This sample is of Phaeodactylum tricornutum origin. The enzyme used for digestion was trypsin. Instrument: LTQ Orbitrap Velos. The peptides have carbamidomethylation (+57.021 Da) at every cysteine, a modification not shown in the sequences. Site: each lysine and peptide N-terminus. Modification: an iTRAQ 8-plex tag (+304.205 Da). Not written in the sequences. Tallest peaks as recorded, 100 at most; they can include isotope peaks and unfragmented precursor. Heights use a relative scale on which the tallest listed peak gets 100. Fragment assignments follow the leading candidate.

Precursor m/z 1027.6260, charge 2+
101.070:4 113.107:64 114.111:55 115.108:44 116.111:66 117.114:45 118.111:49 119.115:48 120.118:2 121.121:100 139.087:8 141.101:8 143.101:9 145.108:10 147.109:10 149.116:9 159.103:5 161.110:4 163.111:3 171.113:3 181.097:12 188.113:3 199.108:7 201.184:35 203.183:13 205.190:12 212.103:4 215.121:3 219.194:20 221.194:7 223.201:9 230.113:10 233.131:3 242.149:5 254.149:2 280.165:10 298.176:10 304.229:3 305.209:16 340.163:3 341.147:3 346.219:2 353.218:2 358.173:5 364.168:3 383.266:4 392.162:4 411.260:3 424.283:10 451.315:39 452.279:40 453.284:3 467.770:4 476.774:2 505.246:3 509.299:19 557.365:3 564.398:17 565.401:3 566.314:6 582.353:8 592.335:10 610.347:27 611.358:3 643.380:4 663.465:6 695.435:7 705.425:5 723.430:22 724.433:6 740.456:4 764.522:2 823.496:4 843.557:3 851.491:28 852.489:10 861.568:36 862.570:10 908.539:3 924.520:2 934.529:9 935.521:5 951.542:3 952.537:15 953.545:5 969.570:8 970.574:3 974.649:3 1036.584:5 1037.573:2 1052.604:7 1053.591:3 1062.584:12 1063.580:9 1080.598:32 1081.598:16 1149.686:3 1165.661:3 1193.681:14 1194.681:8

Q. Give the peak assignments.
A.
451.315: y1 +K
564.398: y2 +I
663.465: y3 +V
764.522: y4 +T
861.568: y5 +P
974.649: y6 +I
452.279: b1 +F
509.299: b2 +G
610.347: b3 +T
723.430: b4 +L
851.491: b5 +Q
952.537: b6 +T
1080.598: b7 +Q
1193.681: b8 +I
843.557: y5-H2O
592.335: b3-H2O
705.425: b4-H2O
934.529: b6-H2O
935.521: b6-NH3
1062.584: b7-H2O
424.283: a1
582.353: a3
695.435: a4
823.496: a5
1052.604: a7
171.113: internal-PT-CO
181.097: internal-PT-H2O
199.108: internal-PT
212.103: internal-QT-H2O
230.113: internal-QT
242.149: internal-LQ
280.165: internal-PTV-H2O
298.176: internal-PTV
358.173: internal-QTQ
411.260: internal-IPTV
101.070: imm(Q)
305.209: whole tag
113.107: reporter
114.111: reporter
115.108: reporter
116.111: reporter
117.114: reporter
118.111: reporter
119.115: reporter
120.118: reporter
121.121: reporter
453.284: b1 isotope
565.401: y2 isotope
724.433: b4 isotope
852.489: b5 isotope
862.570: y5 isotope
953.545: b6 isotope
1063.580: b7-H2O isotope
1081.598: b7 isotope
1194.681: b8 isotope

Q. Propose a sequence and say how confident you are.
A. FGTLQTQIPTVIK
P(correct): 99%

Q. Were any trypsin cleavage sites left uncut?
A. The peptide contains none.

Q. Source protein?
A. Large ribosomal subunit protein uL6c (rpl6, A0T0J3), residues 30 to 42.

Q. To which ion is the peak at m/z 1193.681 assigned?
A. What appears at m/z 1193.681 is b8, namely the first 8 residues (FGTLQTQI), charge 1+.